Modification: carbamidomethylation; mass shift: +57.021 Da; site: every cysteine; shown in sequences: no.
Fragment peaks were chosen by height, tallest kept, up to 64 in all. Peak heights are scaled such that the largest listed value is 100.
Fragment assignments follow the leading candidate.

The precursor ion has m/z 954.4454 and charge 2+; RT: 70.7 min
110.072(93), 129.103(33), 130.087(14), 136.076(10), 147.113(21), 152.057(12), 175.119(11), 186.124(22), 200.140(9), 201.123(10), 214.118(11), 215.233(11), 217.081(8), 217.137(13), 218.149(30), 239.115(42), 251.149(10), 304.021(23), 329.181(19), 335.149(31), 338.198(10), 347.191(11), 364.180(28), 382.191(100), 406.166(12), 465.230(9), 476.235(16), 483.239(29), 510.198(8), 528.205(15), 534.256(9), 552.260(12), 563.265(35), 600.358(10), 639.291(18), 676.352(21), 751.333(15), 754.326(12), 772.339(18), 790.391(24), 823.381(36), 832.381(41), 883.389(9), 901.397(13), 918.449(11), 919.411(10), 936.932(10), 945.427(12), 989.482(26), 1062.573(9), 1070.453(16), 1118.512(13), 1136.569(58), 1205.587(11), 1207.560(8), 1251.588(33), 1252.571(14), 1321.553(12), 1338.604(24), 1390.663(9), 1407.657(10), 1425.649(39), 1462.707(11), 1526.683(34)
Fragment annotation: b3 = 382.19 | imm H = 110.07 | y10 = 1136.57 | internal HT = 239.12 | y15++ = 832.38 | y13 = 1425.65 | y15-H2O++ = 823.38 | y5 = 563.27 | y14 = 1526.68 | y11 = 1251.59 | y1-H2O = 129.10 | y2 = 218.15 | b4 = 483.24 | b3-H2O = 364.18 | y9 = 989.48 | y12 = 1338.60 | y7 = 790.39 | y6 = 676.35 | y1 = 147.11 | y3-H2O = 329.18 | b6-H2O = 639.29 | b7 = 772.34 | y4 = 476.24 | y1-NH3 = 130.09 | a2 = 217.14 | b8-H2O = 901.40 | b10 = 1118.51 | precursor-H2O++ = 945.43 | b7-H2O = 754.33 | b5-H2O = 552.26 | y3 = 347.19 | y8 = 918.45 | b8 = 919.41 | internal LH = 251.15 | y2-NH3 = 201.12 | y13-H2O = 1407.66 | b4-H2O = 465.23 | y2-H2O = 200.14 | internal SE = 217.08
Rank 1: MLHTSSN[+0.9840]FAQNLSEEAK [confident]
Theoretical neutral mass: 1906.8731 Da
Mass error: +1.7 ppm
Stretches of unproven order: M1-L2

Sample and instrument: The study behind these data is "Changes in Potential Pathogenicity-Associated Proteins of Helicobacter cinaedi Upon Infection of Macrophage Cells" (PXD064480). Biological source: Helicobacter cinaedi CCUG 18818 = ATCC BAA-847. Recorded for this sample: strain: ATCC BAA-847. Proteins were digested with trypsin. The mass spectrometer was Q Exactive HF.